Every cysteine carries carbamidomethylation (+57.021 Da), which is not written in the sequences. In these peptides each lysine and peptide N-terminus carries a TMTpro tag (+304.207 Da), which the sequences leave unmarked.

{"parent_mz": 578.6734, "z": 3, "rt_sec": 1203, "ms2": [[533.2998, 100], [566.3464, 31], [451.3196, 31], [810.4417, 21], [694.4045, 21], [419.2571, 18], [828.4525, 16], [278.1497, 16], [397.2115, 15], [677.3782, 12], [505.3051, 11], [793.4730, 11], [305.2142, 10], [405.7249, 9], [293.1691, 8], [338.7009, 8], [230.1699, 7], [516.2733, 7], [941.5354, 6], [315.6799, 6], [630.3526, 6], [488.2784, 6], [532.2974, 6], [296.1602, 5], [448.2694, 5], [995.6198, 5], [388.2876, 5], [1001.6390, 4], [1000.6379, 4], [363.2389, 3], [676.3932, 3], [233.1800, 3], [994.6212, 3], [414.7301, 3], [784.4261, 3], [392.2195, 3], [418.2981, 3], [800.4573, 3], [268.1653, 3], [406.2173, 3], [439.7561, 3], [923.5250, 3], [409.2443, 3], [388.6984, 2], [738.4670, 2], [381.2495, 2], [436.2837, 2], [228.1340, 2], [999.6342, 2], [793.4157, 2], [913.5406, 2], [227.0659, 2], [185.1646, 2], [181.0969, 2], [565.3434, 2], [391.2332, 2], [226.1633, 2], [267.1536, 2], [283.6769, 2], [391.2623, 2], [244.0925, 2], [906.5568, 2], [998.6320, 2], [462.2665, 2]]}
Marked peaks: 226.16 is y1 2+ | 228.13 is VQ internal | 244.09 is QD internal | 278.15 is PPT-H2O internal | 283.68 is y2 2+ | 296.16 is PPT internal | 305.21 is whole tag | 338.70 is y3-H2O 2+ | 391.26 is a1 | 409.24 is PPTI internal | 419.26 is b1 | 451.32 is y1 | 505.31 is a2 | 516.27 is b2-NH3 | 533.30 is b2 | 566.35 is y2 | 630.35 is b3 | 676.39 is y3-H2O | 677.38 is y3-NH3 | 694.40 is y3 | 793.47 is y4 | 800.46 is a5 | 810.44 is b5-H2O | 828.45 is b5 | 906.56 is y5 | 913.54 is a6 | 923.53 is b6-H2O | 941.54 is b6
Plausible peptides:
- NNPPTIVQDK (99%)
PTMs: only the fixed ones
Elemental formula: C64[13C]14H130N16[15N]4O23
Calculated monoisotopic mass: 1732.9969 Da
Precursor error: +0.9 ppm
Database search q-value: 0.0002
Protein: TOM1-like protein 2 (TOM1L2, Q6ZVM7)
Residues: 107-116
Species: Homo sapiens
Measured neutral mass: 1732.998 Da
Order not shown by the fragments: P4-T5

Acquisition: Taxonomy: Homo sapiens. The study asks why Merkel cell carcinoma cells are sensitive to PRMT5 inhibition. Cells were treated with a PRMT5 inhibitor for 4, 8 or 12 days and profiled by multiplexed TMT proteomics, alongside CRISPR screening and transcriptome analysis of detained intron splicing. Urea lysis, reduction and alkylation, chloroform-methanol precipitation, LysC/trypsin digestion, TMT labelling, basic pH reversed-phase fractionation (96 concatenated to 24, 12 analysed), LC-MS/MS on Orbitrap Eclipse. Sample conditions: material: Merkel cell carcinoma cells. For digestion, trypsin was used. Recorded with HCD fragmentation (instrument: Orbitrap Eclipse).